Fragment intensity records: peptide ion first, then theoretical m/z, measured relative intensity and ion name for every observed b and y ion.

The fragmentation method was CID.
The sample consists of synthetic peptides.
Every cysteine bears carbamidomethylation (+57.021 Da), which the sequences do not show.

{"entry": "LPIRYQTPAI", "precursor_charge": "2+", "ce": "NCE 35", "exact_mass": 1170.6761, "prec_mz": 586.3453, "peaks": {"203.14": [2, "y2"], "211.14": [2, "b2"], "300.19": [51, "y3"], "322.20": [1, "b5^2+"], "324.23": [1, "b3"], "386.23": [1, "b6^2+"], "401.24": [24, "y4"], "436.75": [3, "b7^2+"], "480.33": [5, "b4"], "481.28": [2, "y8^2+"], "485.28": [6, "b8^2+"], "520.80": [70, "b9^2+"], "529.80": [29, "y9^2+"], "643.39": [3, "b5"], "692.36": [2, "y6"], "771.45": [35, "b6"], "848.46": [6, "y7"], "872.50": [100, "b7"], "961.55": [6, "y8"], "969.55": [1, "b8"], "1040.59": [6, "b9"], "1058.60": [2, "y9"]}}

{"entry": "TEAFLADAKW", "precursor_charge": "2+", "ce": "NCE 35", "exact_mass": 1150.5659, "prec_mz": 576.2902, "peaks": {"205.10": [32, "y1"], "231.10": [52, "b2"], "302.13": [35, "b3"], "333.19": [14, "y2"], "352.19": [1, "y6^2+"], "404.23": [30, "y3"], "425.73": [1, "y7^2+"], "449.20": [27, "b4"], "461.25": [4, "y8^2+"], "474.25": [5, "b9^2+"], "519.26": [48, "y4"], "525.77": [1, "y9^2+"], "562.29": [39, "b5"], "590.29": [81, "y5"], "633.32": [22, "b6"], "703.38": [73, "y6"], "748.35": [18, "b7"], "819.39": [32, "b8"], "850.45": [45, "y7"], "921.48": [100, "y8"], "947.48": [81, "b9"], "1050.53": [1, "y9"]}}

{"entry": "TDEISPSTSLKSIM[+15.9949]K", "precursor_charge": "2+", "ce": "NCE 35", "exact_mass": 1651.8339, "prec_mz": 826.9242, "peaks": {"294.15": [4, "y2"], "346.12": [19, "b3"], "407.23": [2, "y3"], "459.21": [9, "b4"], "462.27": [2, "y8^2+"], "494.26": [12, "y4"], "505.78": [1, "y9^2+"], "546.24": [8, "b5"], "554.31": [8, "y10^2+"], "580.30": [1, "b11^2+"], "597.82": [36, "y11^2+"], "622.36": [14, "y5"], "623.81": [3, "b12^2+"], "643.29": [3, "b6"], "654.37": [20, "y12^2+"], "680.35": [7, "b13^2+"], "718.89": [45, "y13^2+"], "735.44": [5, "y6"], "753.87": [10, "b14^2+"], "776.40": [6, "y14^2+"], "822.48": [1, "y7"], "831.37": [1, "b8"], "918.41": [3, "b9"], "923.52": [6, "y8"], "1010.56": [9, "y9"], "1031.49": [5, "b10"], "1107.61": [100, "y10"], "1159.58": [5, "b11"], "1194.64": [60, "y11"], "1246.62": [4, "b12"], "1307.72": [5, "y12"], "1359.70": [9, "b13"], "1436.77": [1, "y13"], "1506.74": [8, "b14"], "1551.79": [1, "y14"]}}

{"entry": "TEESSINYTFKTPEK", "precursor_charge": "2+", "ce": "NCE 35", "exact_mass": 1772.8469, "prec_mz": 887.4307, "peaks": {"276.16": [3, "y2"], "360.14": [10, "b3"], "373.21": [50, "y3"], "447.17": [5, "b4"], "474.26": [42, "y4"], "507.27": [1, "y8^2+"], "534.20": [3, "b5"], "564.29": [1, "y9^2+"], "602.35": [20, "y5"], "620.83": [3, "y10^2+"], "647.29": [4, "b6"], "664.35": [9, "y11^2+"], "701.33": [1, "b12^2+"], "707.86": [54, "y12^2+"], "749.42": [33, "y6"], "749.86": [33, "b13^2+"], "761.33": [4, "b7"], "772.39": [75, "y13^2+"], "814.38": [6, "b14^2+"], "836.91": [5, "y14^2+"], "850.47": [56, "y7"], "924.39": [9, "b8"], "1013.53": [39, "y8"], "1025.44": [10, "b9"], "1127.57": [100, "y9"], "1172.51": [8, "b10"], "1240.66": [26, "y10"], "1300.61": [10, "b11"], "1327.69": [22, "y11"], "1401.65": [50, "b12"], "1414.72": [16, "y12"], "1498.71": [1, "b13"], "1543.76": [9, "y13"], "1627.75": [9, "b14"], "1672.81": [1, "y14"]}}

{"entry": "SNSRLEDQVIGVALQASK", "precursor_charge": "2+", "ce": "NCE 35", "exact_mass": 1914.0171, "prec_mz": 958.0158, "peaks": {"289.11": [1, "b3"], "305.18": [5, "y3"], "433.24": [5, "y4"], "443.77": [1, "y9^2+"], "445.22": [3, "b4"], "493.31": [1, "y10^2+"], "515.25": [2, "b9^2+"], "546.32": [9, "y5"], "557.33": [2, "y11^2+"], "558.30": [2, "b5"], "571.79": [2, "b10^2+"], "600.30": [5, "b11^2+"], "617.36": [31, "y6"], "649.84": [4, "b12^2+"], "679.37": [1, "y13^2+"], "685.36": [4, "b13^2+"], "687.34": [12, "b6"], "716.43": [6, "y7"], "735.91": [2, "y14^2+"], "773.45": [35, "y8"], "802.37": [100, "b7"], "805.93": [2, "b15^2+"], "841.45": [9, "b16^2+"], "857.48": [11, "y16^2+"], "884.96": [3, "b17^2+"], "886.54": [19, "y9"], "914.50": [7, "y17^2+"], "930.43": [15, "b8"], "985.60": [5, "y10"], "1029.50": [25, "b9"], "1113.66": [51, "y11"], "1142.58": [44, "b10"], "1199.60": [12, "b11"], "1228.69": [8, "y12"], "1298.67": [45, "b12"], "1357.73": [3, "y13"], "1369.71": [20, "b13"], "1470.82": [3, "y14"], "1482.79": [18, "b14"], "1610.85": [11, "b15"], "1626.92": [1, "y15"], "1681.89": [8, "b16"], "1713.95": [1, "y16"], "1768.92": [3, "b17"], "1827.99": [1, "y17"]}}

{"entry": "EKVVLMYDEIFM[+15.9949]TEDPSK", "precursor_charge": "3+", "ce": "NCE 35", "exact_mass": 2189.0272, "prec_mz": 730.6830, "peaks": {"234.14": [3, "y2"], "258.14": [6, "b2"], "285.19": [2, "b5^2+"], "288.14": [2, "y5^2+"], "331.20": [71, "y3"], "338.66": [1, "y6^2+"], "357.21": [6, "b3"], "412.18": [8, "y7^2+"], "432.24": [1, "b7^2+"], "446.22": [41, "y4"], "456.28": [15, "b4"], "485.71": [62, "y8^2+"], "542.26": [23, "y9^2+"], "554.27": [12, "b9^2+"], "569.37": [39, "b5"], "575.27": [31, "y5"], "606.78": [9, "y10^2+"], "610.82": [33, "b10^2+"], "664.29": [13, "y11^2+"], "676.31": [77, "y6"], "684.35": [21, "b11^2+"], "700.41": [35, "b6"], "745.82": [31, "y12^2+"], "757.87": [9, "b12^2+"], "808.39": [9, "b13^2+"], "811.34": [16, "y13^2+"], "823.35": [65, "y7"], "863.47": [20, "b7"], "872.91": [36, "b14^2+"], "917.42": [13, "y15^2+"], "930.43": [97, "b15^2+"], "970.42": [100, "y8"], "978.50": [11, "b8"], "1022.47": [44, "b17^2+"], "1083.50": [12, "y9"], "1107.54": [28, "b9"], "1212.55": [5, "y10"], "1220.62": [30, "b10"], "1327.57": [5, "y11"], "1367.69": [5, "b11"], "1490.64": [1, "y12"], "1514.73": [2, "b12"], "1621.68": [1, "y13"]}}

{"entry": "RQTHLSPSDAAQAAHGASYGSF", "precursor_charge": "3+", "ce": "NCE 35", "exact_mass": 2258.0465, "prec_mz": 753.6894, "peaks": {"253.12": [8, "y2"], "262.14": [1, "b4^2+"], "285.17": [1, "b2"], "310.14": [10, "y3"], "362.20": [4, "b6^2+"], "386.21": [1, "b3"], "410.72": [3, "b7^2+"], "413.18": [2, "y8^2+"], "454.24": [2, "b8^2+"], "473.20": [11, "y4"], "484.22": [2, "y10^2+"], "523.27": [5, "b4"], "547.27": [8, "b10^2+"], "548.25": [2, "y11^2+"], "560.24": [12, "y5"], "582.79": [10, "b11^2+"], "583.76": [7, "y12^2+"], "619.28": [2, "y13^2+"], "631.27": [9, "y6"], "636.36": [11, "b5"], "646.82": [24, "b12^2+"], "682.34": [20, "b13^2+"], "688.29": [12, "y7"], "717.86": [16, "b14^2+"], "720.31": [5, "y15^2+"], "723.39": [25, "b6"], "768.84": [5, "y16^2+"], "786.39": [14, "b15^2+"], "814.90": [3, "b16^2+"], "820.44": [1, "b7"], "825.35": [4, "y8"], "850.42": [66, "b17^2+"], "868.90": [1, "y18^2+"], "896.39": [9, "y9"], "907.47": [1, "b8"], "967.43": [16, "y10"], "975.46": [100, "b19^2+"], "987.95": [2, "y20^2+"], "1022.50": [4, "b9"], "1051.98": [2, "y21^2+"], "1093.54": [3, "b10"], "1095.49": [4, "y11"], "1164.58": [2, "b11"], "1166.52": [2, "y12"], "1237.56": [2, "y13"], "1292.63": [1, "b12"], "1352.59": [2, "y14"], "1363.67": [1, "b13"], "1434.71": [1, "b14"], "1439.62": [1, "y15"]}}

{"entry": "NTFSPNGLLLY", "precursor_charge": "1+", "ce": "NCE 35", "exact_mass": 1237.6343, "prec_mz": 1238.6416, "peaks": {"363.17": [1, "b3"], "408.25": [1, "y3"], "450.20": [4, "b4"], "521.33": [1, "y4"], "547.25": [7, "b5"], "578.35": [1, "y5"], "661.29": [4, "b6"], "692.40": [3, "y6"], "718.32": [2, "b7"], "789.45": [94, "y7"], "831.40": [17, "b8"], "876.48": [50, "y8"], "944.48": [40, "b9"], "1023.55": [48, "y9"], "1057.57": [100, "b10"], "1124.60": [5, "y10"]}}

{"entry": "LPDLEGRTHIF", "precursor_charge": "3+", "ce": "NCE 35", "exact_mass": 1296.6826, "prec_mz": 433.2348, "peaks": {"166.09": [9, "y1"], "211.14": [49, "b2"], "259.14": [1, "y4^2+"], "279.17": [5, "y2"], "326.17": [2, "b3"], "337.19": [1, "y5^2+"], "365.70": [14, "y6^2+"], "391.21": [1, "b7^2+"], "416.23": [3, "y3"], "439.26": [1, "b4"], "441.74": [1, "b8^2+"], "486.77": [7, "y8^2+"], "510.27": [44, "b9^2+"], "517.28": [1, "y4"], "544.28": [26, "y9^2+"], "566.81": [25, "b10^2+"], "568.30": [6, "b5"], "592.81": [100, "y10^2+"], "625.32": [1, "b6"], "673.38": [1, "y5"], "730.40": [1, "y6"], "781.42": [1, "b7"], "859.44": [1, "y7"], "882.47": [1, "b8"], "972.53": [1, "y8"], "1019.53": [1, "b9"], "1087.55": [1, "y9"]}}

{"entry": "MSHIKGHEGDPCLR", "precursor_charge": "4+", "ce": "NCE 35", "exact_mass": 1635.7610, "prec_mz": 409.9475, "peaks": {"144.61": [1, "y2^2+"], "175.12": [4, "y1"], "178.57": [1, "b3^2+"], "219.08": [1, "b2"], "235.12": [1, "b4^2+"], "264.47": [1, "b7^3+"], "273.15": [53, "y4^2+"], "288.20": [27, "y2"], "299.16": [1, "b5^2+"], "307.49": [1, "b8^3+"], "326.49": [3, "b9^3+"], "327.67": [1, "b6^2+"], "328.48": [1, "y8^3+"], "330.66": [2, "y5^2+"], "347.49": [1, "y9^3+"], "356.14": [1, "b3"], "359.17": [9, "y6^2+"], "364.83": [1, "b10^3+"], "390.19": [2, "y10^3+"], "396.20": [6, "b7^2+"], "397.19": [22, "b11^3+"], "423.69": [2, "y7^2+"], "427.88": [2, "y11^3+"], "448.23": [12, "y3"], "450.53": [3, "b12^3+"], "460.72": [1, "b8^2+"], "469.22": [1, "b4"], "473.57": [9, "y12^3+"], "488.22": [1, "b13^3+"], "489.23": [2, "b9^2+"], "492.22": [1, "y8^2+"], "502.58": [100, "y13^3+"], "520.73": [3, "y9^2+"], "545.29": [26, "y4"], "546.75": [46, "b10^2+"], "584.78": [1, "y10^2+"], "595.27": [5, "b11^2+"], "597.32": [1, "b5"], "641.32": [1, "y11^2+"], "654.34": [1, "b6"], "660.31": [1, "y5"], "675.29": [4, "b12^2+"], "717.33": [1, "y6"], "791.40": [1, "b7"], "846.38": [1, "y7"], "920.44": [1, "b8"], "1092.49": [1, "b10"]}}

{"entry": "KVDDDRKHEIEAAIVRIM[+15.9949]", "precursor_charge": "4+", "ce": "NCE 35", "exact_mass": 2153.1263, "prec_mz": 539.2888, "peaks": {"166.05": [4, "y1"], "172.10": [1, "b3^2+"], "218.12": [1, "y3^2+"], "228.17": [1, "b2"], "243.79": [1, "b6^3+"], "267.66": [3, "y4^2+"], "279.14": [4, "y2"], "286.49": [1, "b7^3+"], "324.20": [13, "y5^2+"], "332.17": [1, "b8^3+"], "343.20": [1, "b3"], "359.72": [2, "y6^2+"], "365.18": [1, "b6^2+"], "375.19": [1, "b9^3+"], "395.24": [2, "y7^2+"], "412.88": [6, "b10^3+"], "429.23": [2, "b7^2+"], "435.24": [19, "y3"], "455.90": [13, "b11^3+"], "458.22": [25, "b4"], "459.76": [2, "y8^2+"], "475.93": [1, "y12^3+"], "479.58": [23, "b12^3+"], "497.76": [28, "b8^2+"], "503.25": [100, "b13^3+"], "516.30": [5, "y9^2+"], "527.97": [7, "y13^3+"], "534.31": [31, "y4"], "562.28": [12, "b9^2+"], "566.31": [89, "y14^3+"], "573.25": [2, "b5"], "573.97": [8, "b15^3+"], "604.65": [3, "y15^3+"], "618.82": [11, "b10^2+"], "626.01": [21, "b16^3+"], "642.99": [3, "y16^3+"], "647.39": [38, "y5"], "649.35": [4, "y11^2+"], "663.70": [7, "b17^3+"], "676.02": [20, "y17^3+"], "683.34": [12, "b11^2+"], "718.43": [28, "y6"], "718.86": [28, "b12^2+"], "729.35": [1, "b6"], "754.38": [52, "b13^2+"], "789.47": [8, "y7"], "791.45": [1, "y13^2+"], "810.92": [17, "b14^2+"], "857.45": [1, "b7"], "860.45": [1, "b15^2+"], "906.48": [1, "y15^2+"], "918.51": [2, "y8"], "938.51": [1, "b16^2+"], "963.99": [1, "y16^2+"], "1031.59": [1, "y9"], "1160.63": [1, "y10"], "1236.63": [1, "b10"]}}